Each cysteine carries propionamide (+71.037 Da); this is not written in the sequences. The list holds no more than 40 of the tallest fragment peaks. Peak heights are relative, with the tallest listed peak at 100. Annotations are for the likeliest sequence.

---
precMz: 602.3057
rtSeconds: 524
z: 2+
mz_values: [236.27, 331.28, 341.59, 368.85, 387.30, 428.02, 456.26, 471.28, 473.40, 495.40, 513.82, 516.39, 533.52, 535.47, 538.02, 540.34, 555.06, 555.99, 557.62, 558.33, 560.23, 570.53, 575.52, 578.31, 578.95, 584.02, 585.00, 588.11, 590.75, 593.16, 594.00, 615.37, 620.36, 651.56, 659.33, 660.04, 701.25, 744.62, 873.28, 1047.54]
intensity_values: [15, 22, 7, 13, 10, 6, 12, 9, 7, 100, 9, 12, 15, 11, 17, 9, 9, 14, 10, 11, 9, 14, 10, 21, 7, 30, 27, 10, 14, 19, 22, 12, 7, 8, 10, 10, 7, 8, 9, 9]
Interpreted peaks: y2 +RR at 331.28; y4 +SD at 533.52; y9(2+) at 495.40; b4 at 387.30; b6 +VA at 557.62; y4-NH3 at 516.39
Match: VDTAVANSDRR [confident]
PTMs: none
Theoretical neutral mass: 1202.6004 Da
Cleavages seen: 5 of 10
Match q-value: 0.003
Measured neutral mass: 1202.597 Da
Order not shown by the fragments: V1-D2, T3-A4, V5-A6, S8-D9

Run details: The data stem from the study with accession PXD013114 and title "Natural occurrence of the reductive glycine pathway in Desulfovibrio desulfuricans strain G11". Material from Desulfovibrio falkowii was analysed. Conditions of this sample: strain: G11 (DSM 7057); material: cells; medium: heterotrophic (acetate/H2/CO2/sulphate); time: late exponential phase. Proteins were cut into peptides with trypsin. Instrument: LTQ Orbitrap (fragmentation by CID). Fragment masses are of low resolution, good to about 0.5 m/z.